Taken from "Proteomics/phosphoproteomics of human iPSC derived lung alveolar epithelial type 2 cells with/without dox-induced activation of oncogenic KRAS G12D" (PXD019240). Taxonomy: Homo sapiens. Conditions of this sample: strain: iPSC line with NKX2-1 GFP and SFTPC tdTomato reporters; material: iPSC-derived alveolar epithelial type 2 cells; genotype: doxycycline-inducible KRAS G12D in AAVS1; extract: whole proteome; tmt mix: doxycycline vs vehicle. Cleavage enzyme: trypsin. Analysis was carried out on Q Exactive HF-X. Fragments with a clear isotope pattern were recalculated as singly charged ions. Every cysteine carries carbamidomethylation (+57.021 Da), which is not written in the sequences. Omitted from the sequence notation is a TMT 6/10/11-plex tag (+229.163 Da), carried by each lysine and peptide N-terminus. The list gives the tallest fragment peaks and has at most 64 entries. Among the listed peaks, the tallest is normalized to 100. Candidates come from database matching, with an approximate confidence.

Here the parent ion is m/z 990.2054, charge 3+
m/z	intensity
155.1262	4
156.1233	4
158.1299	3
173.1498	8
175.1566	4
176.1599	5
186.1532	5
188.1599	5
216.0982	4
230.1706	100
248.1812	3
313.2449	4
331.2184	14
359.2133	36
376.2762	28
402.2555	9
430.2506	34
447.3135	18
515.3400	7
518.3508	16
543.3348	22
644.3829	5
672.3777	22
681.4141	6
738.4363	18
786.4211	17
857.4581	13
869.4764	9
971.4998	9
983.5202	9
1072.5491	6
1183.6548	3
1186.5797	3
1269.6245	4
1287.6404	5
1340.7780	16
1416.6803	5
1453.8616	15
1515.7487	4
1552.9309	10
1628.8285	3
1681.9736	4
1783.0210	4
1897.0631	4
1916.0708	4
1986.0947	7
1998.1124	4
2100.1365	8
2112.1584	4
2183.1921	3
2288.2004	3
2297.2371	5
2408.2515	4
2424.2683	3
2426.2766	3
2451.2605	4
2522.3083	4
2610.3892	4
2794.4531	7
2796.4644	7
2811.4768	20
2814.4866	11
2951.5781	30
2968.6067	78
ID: EALENANTNTEVLKNMGYAAK
Certainty: 0.99
Calculated mass: 2967.5944 Da; Precursor error: -0.0 ppm; Bond coverage: 20 of 20; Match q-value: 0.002; Taxon: Homo sapiens; Residues whose order the peaks leave open: none
Peak labels: int NT = 216.10, cleaved tag = 230.17, a1 = 331.22, b1 = 359.21, y1 = 376.28, a2 = 402.26, b2 = 430.25, y2 = 447.31, a3 = 515.34, y3 = 518.35, b3 = 543.33, a4 = 644.38, b4 = 672.38, y4 = 681.41, y5 = 738.44, b5 = 786.42, b6 = 857.46, y6 = 869.48, b7 = 971.50, y7 = 983.52, b8 = 1072.55, b10-H2O = 1269.62, b10 = 1287.64, y8 = 1340.78, b11 = 1416.68, y9 = 1453.86, b12 = 1515.75, y10 = 1552.93, b13 = 1628.83, y11 = 1681.97, y12 = 1783.02, y13 = 1897.06, b14 = 1986.09, y14 = 1998.11, b15 = 2100.14, y15 = 2112.16, y16 = 2183.19, b17 = 2288.20, y17 = 2297.24, y18-H2O = 2408.25, y18 = 2426.28, b18 = 2451.26, b19 = 2522.31, y20 = 2610.39, parent = 2968.61